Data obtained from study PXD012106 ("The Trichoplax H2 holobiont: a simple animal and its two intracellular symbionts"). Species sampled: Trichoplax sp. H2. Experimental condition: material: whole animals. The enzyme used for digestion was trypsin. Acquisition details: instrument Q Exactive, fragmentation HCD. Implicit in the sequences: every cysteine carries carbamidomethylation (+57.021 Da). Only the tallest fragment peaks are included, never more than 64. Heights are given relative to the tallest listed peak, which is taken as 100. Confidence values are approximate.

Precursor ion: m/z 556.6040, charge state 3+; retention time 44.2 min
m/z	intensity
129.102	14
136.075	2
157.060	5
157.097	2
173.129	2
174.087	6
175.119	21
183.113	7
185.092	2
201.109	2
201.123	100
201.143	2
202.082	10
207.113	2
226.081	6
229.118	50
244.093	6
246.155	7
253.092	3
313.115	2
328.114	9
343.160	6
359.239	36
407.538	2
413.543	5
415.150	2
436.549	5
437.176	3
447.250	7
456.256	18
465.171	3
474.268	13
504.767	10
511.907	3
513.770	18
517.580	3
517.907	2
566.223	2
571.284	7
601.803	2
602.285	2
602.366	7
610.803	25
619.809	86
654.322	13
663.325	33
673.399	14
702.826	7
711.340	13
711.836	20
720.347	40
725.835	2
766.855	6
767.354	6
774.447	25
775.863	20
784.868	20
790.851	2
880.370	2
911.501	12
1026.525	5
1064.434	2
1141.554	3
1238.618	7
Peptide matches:
* VENSPDDHTAKDIAR (near certain, 99%)
Mods: none; Molecular formula: C68H110N22O27; Calculated monoisotopic mass: 1666.7911 Da; Error: -0.5 ppm; Precursor neutral mass: 1666.790 Da; Order not shown by the fragments: none
Peak labels: 201.123 = a2, 619.809 = y11^2, 229.118 = b2, 720.347 = y13^2, 359.239 = y3, 663.325 = y12^2, 774.447 = y7, 610.803 = y11-H2O^2, 175.119 = y1, 711.836 = b13^2, 775.863 = y14-H2O^2, 784.868 = y14^2, 456.256 = y8^2, 513.770 = y9^2, 673.399 = y6, 654.322 = y12-H2O^2, 711.340 = y13-H2O^2, 474.268 = y4, 911.501 = y8, 504.767 = y9-H2O^2, 202.082 = internal NS, 328.114 = internal PDD, 571.284 = y10^2, 602.366 = y5, 447.250 = y8-H2O^2, 246.155 = y2, 1238.618 = y11, 702.826 = b13-H2O^2, 244.093 = internal EN, 226.081 = internal EN-H2O, 174.087 = internal NS-CO, 343.160 = b3, 1026.525 = y9, 253.092 = internal DH, 465.171 = internal PDDH, 1141.554 = y10, 566.223 = internal PDDHT, 157.097 = internal SP-CO, 185.092 = internal SP